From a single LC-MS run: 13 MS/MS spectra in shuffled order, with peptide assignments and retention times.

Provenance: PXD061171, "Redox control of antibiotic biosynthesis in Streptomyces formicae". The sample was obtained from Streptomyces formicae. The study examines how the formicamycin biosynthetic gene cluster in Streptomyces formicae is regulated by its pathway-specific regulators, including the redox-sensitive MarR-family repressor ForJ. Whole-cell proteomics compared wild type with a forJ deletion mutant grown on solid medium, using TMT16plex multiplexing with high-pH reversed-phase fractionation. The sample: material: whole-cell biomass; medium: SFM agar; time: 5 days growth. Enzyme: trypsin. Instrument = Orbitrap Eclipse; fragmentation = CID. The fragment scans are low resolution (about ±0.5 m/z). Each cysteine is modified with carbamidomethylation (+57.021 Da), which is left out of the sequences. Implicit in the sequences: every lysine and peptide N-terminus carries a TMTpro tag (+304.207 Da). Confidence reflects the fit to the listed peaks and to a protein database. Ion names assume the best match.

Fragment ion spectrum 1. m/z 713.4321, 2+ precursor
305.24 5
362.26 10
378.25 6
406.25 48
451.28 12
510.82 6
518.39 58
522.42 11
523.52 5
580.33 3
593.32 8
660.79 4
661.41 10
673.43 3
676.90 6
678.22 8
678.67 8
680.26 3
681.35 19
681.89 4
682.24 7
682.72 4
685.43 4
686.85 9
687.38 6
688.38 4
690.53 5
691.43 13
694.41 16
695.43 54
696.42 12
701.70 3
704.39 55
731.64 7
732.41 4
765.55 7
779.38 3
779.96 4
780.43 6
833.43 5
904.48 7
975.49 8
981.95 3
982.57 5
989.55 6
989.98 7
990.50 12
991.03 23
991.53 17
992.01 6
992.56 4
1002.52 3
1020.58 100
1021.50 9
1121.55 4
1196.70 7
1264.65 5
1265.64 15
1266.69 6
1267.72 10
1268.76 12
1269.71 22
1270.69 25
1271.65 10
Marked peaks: 451.28 y1 +K | 522.42 y2 +A | 593.32 y3 +A | 694.41 y4 +T | 765.55 y5 +A | 1020.58 y8 +PGT | 510.82 y8(2+) | 406.25 b1 +T | 661.41 b4 +PGT | 732.41 b5 +A | 833.43 b6 +T | 904.48 b7 +A | 975.49 b8 +A | 1002.52 y8-18 | 378.25 a1 | 704.39 parent-18(2+) | 523.52 y2 13C | 1021.50 y8 13C
First choice: TPGTATAAK - 99%
Elution time: 43.3 minutes

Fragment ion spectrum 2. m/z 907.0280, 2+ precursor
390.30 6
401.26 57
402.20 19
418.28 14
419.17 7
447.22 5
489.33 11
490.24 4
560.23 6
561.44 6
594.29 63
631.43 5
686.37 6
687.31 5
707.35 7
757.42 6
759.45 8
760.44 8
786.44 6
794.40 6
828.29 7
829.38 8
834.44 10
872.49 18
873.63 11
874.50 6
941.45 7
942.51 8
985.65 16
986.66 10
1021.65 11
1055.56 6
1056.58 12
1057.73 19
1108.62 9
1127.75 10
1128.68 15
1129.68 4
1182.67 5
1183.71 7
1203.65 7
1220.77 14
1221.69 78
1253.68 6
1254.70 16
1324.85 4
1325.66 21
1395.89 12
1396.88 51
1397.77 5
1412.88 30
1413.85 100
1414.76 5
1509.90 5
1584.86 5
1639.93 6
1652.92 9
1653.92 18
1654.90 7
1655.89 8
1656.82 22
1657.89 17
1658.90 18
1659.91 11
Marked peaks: 401.26 y3 +PER | 686.37 y6 +GLD | 757.42 y7 +A | 828.29 y8 +A | 941.45 y9 +L | 1182.67 y11 +QL | 1253.68 y12 +A | 1324.85 y13 +A | 418.28 b1 +L | 489.33 b2 +A | 560.23 b3 +A | 631.43 b4 +A | 759.45 b5 +Q | 872.49 b6 +L | 985.65 b7 +L | 1056.58 b8 +A | 1127.75 b9 +A | 1412.88 b12 +GLD | 1509.90 b13 +P | 390.30 a1 | 1395.89 y14 or b12-17 | 402.20 y3 13C | 490.24 b2 13C | 873.63 b6 13C | 986.66 b7 13C
First choice: LAAAQLLAAGLDPER - 99%
Elution time: 95.7 minutes

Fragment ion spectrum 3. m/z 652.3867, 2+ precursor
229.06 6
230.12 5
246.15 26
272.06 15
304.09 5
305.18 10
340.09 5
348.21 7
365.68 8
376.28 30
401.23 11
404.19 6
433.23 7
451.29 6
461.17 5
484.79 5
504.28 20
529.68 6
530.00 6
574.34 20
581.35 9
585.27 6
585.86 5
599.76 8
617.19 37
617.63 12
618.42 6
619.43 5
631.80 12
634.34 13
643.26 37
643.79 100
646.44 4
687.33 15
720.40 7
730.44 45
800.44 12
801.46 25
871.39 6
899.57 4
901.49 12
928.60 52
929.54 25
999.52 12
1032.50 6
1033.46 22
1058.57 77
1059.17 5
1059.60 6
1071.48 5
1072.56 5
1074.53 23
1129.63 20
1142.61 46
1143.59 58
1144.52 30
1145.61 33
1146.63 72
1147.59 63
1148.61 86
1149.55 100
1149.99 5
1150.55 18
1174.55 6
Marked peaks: 246.15 y2 +AR | 574.34 y5 +AQE | 687.33 y6 +L | 800.44 y7 +L | 401.23 y7(2+) | 871.39 y8 +A | 928.60 y9 +G | 376.28 b1 +A | 433.23 b2 +G | 504.28 b3 +A | 730.44 b5 +LL | 801.46 b6 +A | 1058.57 b8 +QE | 1129.63 b9 +A | 229.06 y2-17 | 348.21 a1 | 643.26 parent-18(2+)
First choice: AGALLAQEAR - 99%
Elution time: 59.2 minutes

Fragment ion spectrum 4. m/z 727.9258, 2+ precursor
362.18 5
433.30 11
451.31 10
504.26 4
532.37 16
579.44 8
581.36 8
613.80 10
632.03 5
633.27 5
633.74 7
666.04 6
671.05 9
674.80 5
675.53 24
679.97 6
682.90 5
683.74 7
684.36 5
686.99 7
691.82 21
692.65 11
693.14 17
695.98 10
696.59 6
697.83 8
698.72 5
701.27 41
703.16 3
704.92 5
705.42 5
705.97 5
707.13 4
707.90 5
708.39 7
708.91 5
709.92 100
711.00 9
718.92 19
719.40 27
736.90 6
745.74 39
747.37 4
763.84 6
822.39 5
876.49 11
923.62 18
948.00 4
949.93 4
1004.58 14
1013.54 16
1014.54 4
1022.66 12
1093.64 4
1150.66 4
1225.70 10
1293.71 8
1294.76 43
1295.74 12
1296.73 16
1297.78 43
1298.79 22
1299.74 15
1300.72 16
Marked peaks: 451.31 y1 +K | 579.44 y2 +Q | 708.39 y3 +E | 923.62 y5 +TN | 1022.66 y6 +V | 1093.64 y7 +A | 362.18 b1 +G | 433.30 b2 +A | 532.37 b3 +V | 633.27 b4 +T | 747.37 b5 +N | 876.49 b6 +E | 1004.58 b7 +Q | 718.92 parent-18(2+)
First choice: GAVTNEQK - 99%
Elution time: 41.9 minutes

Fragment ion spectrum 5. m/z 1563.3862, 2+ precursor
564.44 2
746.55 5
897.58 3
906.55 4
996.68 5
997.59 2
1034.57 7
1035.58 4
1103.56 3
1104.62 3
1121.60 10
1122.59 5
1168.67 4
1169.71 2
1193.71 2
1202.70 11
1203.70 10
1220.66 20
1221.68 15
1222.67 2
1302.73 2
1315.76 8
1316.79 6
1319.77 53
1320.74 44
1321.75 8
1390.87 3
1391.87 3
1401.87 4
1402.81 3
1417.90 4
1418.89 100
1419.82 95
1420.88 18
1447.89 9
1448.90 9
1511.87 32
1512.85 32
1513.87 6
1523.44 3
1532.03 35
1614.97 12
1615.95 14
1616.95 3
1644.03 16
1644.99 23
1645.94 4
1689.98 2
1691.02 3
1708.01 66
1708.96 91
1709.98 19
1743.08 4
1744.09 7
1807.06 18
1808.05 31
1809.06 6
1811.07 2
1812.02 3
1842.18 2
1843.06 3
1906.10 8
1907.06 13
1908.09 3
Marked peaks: 564.44 y2 +LK | 897.58 y5 +SM[Oxidation]V | 996.68 y6 +V | 1168.67 y8 +GD | 1315.76 y9 +F | 1511.87 y11 +PV | 1708.01 y13 +PV | 1807.06 y14 +V | 1906.10 y15 +V | 746.55 b4 | 906.55 b5 +C | 1034.57 b6 +Q | 1121.60 b7 +S | 1220.66 b8 +V | 1319.77 b9 +V | 1418.89 b10 +V | 1614.97 b12 +PV | 1811.07 b14 +PV | 1689.98 y13-18 | 1691.02 y13-17 | 1103.56 b7-18 | 1104.62 b7-17 | 1202.70 b8-18 | 1302.73 b9-17 | 1401.87 b10-17 | 1390.87 a10 | 997.59 y6 13C | 1035.58 b6 13C | 1122.59 b7 13C | 1169.71 y8 13C | 1221.68 b8 13C | 1316.79 y9 13C | 1320.74 b9 13C | 1402.81 b10-17 13C | 1419.82 b10 13C | 1512.85 y11 13C | 1615.95 b12 13C | 1812.02 b14 13C
First choice: ITNLCQSVVVPVPVFGDVSM[Oxidation]VLK - 99%
Elution time: 104.8 minutes

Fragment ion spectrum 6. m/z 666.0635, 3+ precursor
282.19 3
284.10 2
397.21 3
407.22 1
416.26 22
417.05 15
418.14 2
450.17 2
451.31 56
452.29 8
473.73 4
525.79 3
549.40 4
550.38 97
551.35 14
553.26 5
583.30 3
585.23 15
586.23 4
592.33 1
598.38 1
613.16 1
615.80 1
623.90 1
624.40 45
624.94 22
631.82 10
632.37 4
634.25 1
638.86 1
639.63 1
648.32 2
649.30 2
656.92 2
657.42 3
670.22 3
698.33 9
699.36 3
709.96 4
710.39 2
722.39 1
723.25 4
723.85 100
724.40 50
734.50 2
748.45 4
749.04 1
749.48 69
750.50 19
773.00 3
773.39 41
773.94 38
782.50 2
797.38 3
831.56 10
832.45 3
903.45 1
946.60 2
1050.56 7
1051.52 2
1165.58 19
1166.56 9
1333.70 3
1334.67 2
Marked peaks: 451.31 y1 +K | 550.38 y2 +V | 734.50 y4 +AI | 831.56 y5 +P | 416.26 y5(2+) | 946.60 y6 +D | 473.73 y6(2+) | 624.40 y9(2+) +PGF | 553.26 b2 +TF | 749.48 b4 +PV | 1050.56 b7 +PGF | 525.79 b7(2+) | 1165.58 b8 +D | 583.30 b8(2+) | 631.82 b9(2+) +P | 1333.70 b10 +A | 723.85 b11(2+) +I | 773.39 b12(2+) +V | 551.35 y2 13C | 750.50 b4 13C | 832.45 y5 13C | 1051.52 b7 13C | 1166.56 b8 13C | 1334.67 b10 13C
First choice: TFPVPGFDPAIVK - 99%
Elution time: 93.7 minutes

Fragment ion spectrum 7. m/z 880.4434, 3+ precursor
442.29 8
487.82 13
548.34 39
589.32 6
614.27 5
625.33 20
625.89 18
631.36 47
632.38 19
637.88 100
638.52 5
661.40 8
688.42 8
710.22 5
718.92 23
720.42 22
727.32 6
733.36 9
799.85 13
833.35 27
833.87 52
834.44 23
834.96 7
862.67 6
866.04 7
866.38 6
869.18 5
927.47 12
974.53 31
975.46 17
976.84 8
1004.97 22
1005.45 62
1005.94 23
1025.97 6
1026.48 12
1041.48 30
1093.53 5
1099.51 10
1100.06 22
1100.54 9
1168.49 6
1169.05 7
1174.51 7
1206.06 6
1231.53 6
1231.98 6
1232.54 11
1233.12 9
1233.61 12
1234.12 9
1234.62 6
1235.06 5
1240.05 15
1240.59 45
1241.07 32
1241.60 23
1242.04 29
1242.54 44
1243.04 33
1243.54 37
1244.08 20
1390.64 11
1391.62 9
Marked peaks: 631.36 y6 | 1093.53 y10 | 625.33 y11(2+) +R | 833.87 y15(2+) | 976.84 y18(2+) +GND | 1026.48 y19(2+) +V | 1099.51 y20(2+) +F | 442.29 b1 +H | 589.32 b2 +F | 688.42 b3 +V | 974.53 b6 +GND | 487.82 b6(2+) | 1174.51 b8 +AE | 638.52 b9(2+) +T | 1390.64 b10 +D | 1005.45 b15(2+) | 1169.05 b18(2+) +NTI | 1233.12 b20(2+) +GA | 614.27 y6-17 | 733.36 y13(2+) or y20(3+) | 632.38 y6 13C | 975.46 b6 13C | 1391.62 b10 13C
First choice: HFVGNDAETDRFTVDNTIGAR - 99%
Elution time: 60.6 minutes

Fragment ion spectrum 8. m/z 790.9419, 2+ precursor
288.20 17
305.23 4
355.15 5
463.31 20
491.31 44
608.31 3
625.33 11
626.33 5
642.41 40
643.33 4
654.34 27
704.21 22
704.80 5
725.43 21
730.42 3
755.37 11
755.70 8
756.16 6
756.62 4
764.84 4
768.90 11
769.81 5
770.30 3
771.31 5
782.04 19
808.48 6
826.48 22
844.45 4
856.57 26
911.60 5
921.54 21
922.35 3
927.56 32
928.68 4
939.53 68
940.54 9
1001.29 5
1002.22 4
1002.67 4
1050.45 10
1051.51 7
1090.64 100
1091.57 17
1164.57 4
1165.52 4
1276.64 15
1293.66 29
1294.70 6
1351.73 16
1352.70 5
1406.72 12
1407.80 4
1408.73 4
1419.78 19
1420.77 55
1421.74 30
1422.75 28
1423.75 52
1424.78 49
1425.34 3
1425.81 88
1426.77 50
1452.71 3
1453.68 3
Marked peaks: 288.20 y2 +LR | 642.41 y5 +PQE | 755.37 y6 +L | 856.57 y7 +T | 927.56 y8 +A | 1090.64 y9 +Y | 491.31 b1 +W | 654.34 b2 +Y | 725.43 b3 +A | 826.48 b4 +T | 939.53 b5 +L | 1164.57 b7 +PQ | 1293.66 b8 +E | 1406.72 b9 +L | 625.33 y5-17 | 808.48 b4-18 | 921.54 b5-18 | 1276.64 b8-17 | 463.31 a1 | 911.60 a5 | 782.04 parent-18(2+) | 643.33 y5 13C | 922.35 b5-18 13C | 928.68 y8 13C | 940.54 b5 13C | 1091.57 y9 13C | 1294.70 b8 13C | 1407.80 b9 13C
First choice: WYATLPQELR - 99%
Elution time: 84.5 minutes

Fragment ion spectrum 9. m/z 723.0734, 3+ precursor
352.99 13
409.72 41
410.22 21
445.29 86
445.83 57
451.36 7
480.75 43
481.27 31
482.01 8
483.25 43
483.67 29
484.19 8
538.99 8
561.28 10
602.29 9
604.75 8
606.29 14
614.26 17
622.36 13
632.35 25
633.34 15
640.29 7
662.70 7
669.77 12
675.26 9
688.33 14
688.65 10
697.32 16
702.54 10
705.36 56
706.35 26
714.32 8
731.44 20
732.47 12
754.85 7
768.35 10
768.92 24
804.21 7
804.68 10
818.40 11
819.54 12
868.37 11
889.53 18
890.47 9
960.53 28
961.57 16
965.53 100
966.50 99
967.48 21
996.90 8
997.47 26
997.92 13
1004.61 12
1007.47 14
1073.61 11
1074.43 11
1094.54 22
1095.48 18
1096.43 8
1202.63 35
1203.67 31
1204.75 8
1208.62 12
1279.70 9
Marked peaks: 561.28 y5 | 632.35 y6 +A | 731.44 y7 +V | 868.37 y8 +H | 965.53 y9 +P | 483.25 y9(2+) | 1094.54 y10 +E | 604.75 y11(2+) +L | 640.29 y12(2+) +A | 675.26 y13(2+) +A | 606.29 b3 +TAE | 705.36 b4 +V | 818.40 b5 +L | 409.72 b5(2+) | 889.53 b6 +A | 960.53 b7 +A | 480.75 b7(2+) | 1073.61 b8 +L | 1202.63 b9 +E | 602.29 b9(2+) | 768.92 b12(2+) +PHV | 804.21 b13(2+) +A | 996.90 b17(2+) | 714.32 y7-17 | 538.99 y10-18(2+) | 706.35 b4 13C | 732.47 y7 13C | 890.47 b6 13C | 961.57 b7 13C | 1095.48 y10 13C | 1203.67 b9 13C
First choice: TAEVLAALEPHVAATVDR - 99%
Elution time: 84.5 minutes

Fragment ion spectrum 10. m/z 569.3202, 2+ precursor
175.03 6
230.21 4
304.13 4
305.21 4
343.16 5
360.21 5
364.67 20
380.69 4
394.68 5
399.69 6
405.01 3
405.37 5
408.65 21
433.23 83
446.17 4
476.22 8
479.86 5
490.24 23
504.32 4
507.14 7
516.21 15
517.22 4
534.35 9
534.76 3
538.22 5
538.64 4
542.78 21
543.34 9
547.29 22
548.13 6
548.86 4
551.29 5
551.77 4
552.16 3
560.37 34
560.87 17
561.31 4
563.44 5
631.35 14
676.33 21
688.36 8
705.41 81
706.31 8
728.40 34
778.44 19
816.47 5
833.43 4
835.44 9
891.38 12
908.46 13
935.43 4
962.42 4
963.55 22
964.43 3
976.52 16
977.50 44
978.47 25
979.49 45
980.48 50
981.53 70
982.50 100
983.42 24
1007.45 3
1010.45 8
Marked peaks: 175.03 y1 +R | 360.21 y3 +GQ | 705.41 y6 +PTF | 433.23 b1 +Q | 631.35 b3 +PT | 778.44 b4 +F | 835.44 b5 +G | 963.55 b6 +Q | 343.16 y3-17 | 490.24 y4-17 | 688.36 y6-17 | 405.37 a1 | 560.37 parent-18(2+) | 706.31 y6 13C | 964.43 b6 13C
First choice: QPTFGQR - 98%
Elution time: 44.5 minutes

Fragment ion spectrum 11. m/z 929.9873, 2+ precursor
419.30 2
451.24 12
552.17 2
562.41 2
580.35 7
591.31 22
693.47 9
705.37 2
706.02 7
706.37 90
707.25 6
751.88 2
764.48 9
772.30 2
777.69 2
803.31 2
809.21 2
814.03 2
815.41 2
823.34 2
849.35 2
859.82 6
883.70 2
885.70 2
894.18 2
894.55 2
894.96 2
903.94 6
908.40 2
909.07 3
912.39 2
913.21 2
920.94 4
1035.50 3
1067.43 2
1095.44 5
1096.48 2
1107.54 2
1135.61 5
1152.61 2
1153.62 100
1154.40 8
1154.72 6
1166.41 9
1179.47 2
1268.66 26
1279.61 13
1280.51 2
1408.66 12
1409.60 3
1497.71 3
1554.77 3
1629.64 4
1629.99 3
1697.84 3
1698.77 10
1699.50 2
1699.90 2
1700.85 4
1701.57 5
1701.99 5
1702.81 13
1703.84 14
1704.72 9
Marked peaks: 451.24 y1 +K | 580.35 y2 +E | 693.47 y3 +L | 764.48 y4 +A | 1153.62 y7 +PEY | 1268.66 y8 +D | 1497.71 y11 +GGD | 591.31 b4 | 706.37 b5 +D | 803.31 b6 +P | 1095.44 b8 +EY | 1166.41 b9 +A | 1279.61 b10 +L | 1408.66 b11 +E | 562.41 y2-18 | 1135.61 y7-18 | 1067.43 a8 | 920.94 parent-18(2+) | 707.25 b5 13C | 1096.48 b8 13C | 1280.51 b10 13C | 1409.60 b11 13C
First choice: GGGDDPEYALEK - 99%
Elution time: 60.5 minutes

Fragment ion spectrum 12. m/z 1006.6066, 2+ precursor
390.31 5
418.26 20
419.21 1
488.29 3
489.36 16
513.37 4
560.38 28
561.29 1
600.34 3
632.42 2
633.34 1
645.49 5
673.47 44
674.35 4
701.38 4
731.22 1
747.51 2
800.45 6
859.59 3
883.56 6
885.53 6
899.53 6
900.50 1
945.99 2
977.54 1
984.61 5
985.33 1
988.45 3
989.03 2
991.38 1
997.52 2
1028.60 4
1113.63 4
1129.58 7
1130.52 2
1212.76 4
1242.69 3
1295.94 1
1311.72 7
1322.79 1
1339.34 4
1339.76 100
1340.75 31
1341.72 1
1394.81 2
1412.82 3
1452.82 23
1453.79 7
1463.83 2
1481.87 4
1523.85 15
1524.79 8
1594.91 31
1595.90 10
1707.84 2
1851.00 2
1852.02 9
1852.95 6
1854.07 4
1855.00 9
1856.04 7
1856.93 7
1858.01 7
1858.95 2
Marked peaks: 513.37 y4 | 600.34 y5 +S | 701.38 y6 +T | 800.45 y7 +V | 899.53 y8 +V | 1028.60 y9 +E | 1129.58 y10 +T | 1242.69 y11 +I | 1339.76 y12 +P | 1452.82 y13 +L | 1523.85 y14 +A | 1594.91 y15 +A | 418.26 b1 +L | 489.36 b2 +A | 560.38 b3 +A | 673.47 b4 +L | 883.56 b6 +PI | 984.61 b7 +T | 1113.63 b8 +E | 1212.76 b9 +V | 1311.72 b10 +V | 1412.82 b11 +T | 1394.81 b11-18 | 1481.87 b12-18 | 390.31 a1 | 645.49 a4 | 419.21 b1 13C | 561.29 b3 13C | 674.35 b4 13C | 900.50 y8 13C | 1130.52 y10 13C | 1340.75 y12 13C | 1453.79 y13 13C | 1524.79 y14 13C | 1595.90 y15 13C
First choice: LAALPITEVVTSPLQR - 99%
Elution time: 97.0 minutes

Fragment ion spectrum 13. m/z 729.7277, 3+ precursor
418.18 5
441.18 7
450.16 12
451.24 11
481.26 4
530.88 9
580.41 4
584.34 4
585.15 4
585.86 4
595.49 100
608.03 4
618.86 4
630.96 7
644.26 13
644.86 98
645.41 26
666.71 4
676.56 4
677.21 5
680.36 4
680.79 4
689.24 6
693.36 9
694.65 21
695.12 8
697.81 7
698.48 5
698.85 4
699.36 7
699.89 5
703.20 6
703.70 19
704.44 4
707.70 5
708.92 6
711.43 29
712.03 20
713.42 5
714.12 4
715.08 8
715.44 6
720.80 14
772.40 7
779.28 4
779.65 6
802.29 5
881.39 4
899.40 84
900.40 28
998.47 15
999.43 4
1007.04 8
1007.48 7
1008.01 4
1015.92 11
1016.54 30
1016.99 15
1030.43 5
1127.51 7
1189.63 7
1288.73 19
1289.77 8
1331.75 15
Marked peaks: 418.18 y4 | 644.26 y6 +PE | 802.29 y8 +GT | 899.40 y9 +P | 450.16 y9(2+) | 998.47 y10 +V | 1127.51 y11 +E | 699.89 y14(2+) +ATV | 530.88 b7(2+) | 1189.63 b8 +E | 595.49 b8(2+) | 1288.73 b9 +V | 644.86 b9(2+) | 693.36 b10(2+) +P | 1007.04 b17(2+) | 900.40 y9 13C | 999.43 y10 13C | 1289.77 b9 13C
First choice: RVTQATVEVPGTPEAGDR - 99%
Elution time: 52.9 minutes